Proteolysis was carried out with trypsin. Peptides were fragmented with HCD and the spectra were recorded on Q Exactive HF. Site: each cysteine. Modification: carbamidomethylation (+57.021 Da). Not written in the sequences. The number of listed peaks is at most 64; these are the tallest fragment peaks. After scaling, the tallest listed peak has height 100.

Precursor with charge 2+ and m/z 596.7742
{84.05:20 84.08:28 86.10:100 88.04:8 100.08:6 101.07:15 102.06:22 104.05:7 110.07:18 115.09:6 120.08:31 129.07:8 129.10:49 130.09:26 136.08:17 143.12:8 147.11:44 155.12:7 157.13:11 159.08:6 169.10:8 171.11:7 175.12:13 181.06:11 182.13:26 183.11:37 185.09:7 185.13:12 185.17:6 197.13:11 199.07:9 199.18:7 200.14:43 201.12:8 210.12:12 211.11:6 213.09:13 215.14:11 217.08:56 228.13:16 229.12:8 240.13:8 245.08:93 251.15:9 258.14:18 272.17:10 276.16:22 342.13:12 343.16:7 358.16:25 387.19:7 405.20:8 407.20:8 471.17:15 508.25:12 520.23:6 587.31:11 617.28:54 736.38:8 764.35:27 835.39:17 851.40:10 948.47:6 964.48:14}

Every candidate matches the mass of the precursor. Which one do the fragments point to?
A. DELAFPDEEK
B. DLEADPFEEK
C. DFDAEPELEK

Candidate A: DELAFPDEEK. How many b and y ions match? 10 for A, 7 for B and 2 for C.

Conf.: firm, 99%
Labelled peaks: 147.11 y1, 276.16 y2, 405.20 y3, 520.23 y4, 617.28 y5, 764.35 y6, 835.39 y7, 948.47 y8, 245.08 b2, 358.16 b3, 129.10 y1-H2O, 130.09 y1-NH3, 258.14 y2-H2O, 387.19 y3-H2O, 88.04 a1, 217.08 a2, 157.13 internal LA-CO, 185.09 internal PD-CO, 185.13 internal LA, 213.09 internal PD, 342.13 internal PDE, 471.17 internal PDEE, 84.05 Imm-E-H2O, 84.08 Imm-K-NH3, 86.10 Imm-L/I, 102.06 Imm-E, 120.08 Imm-F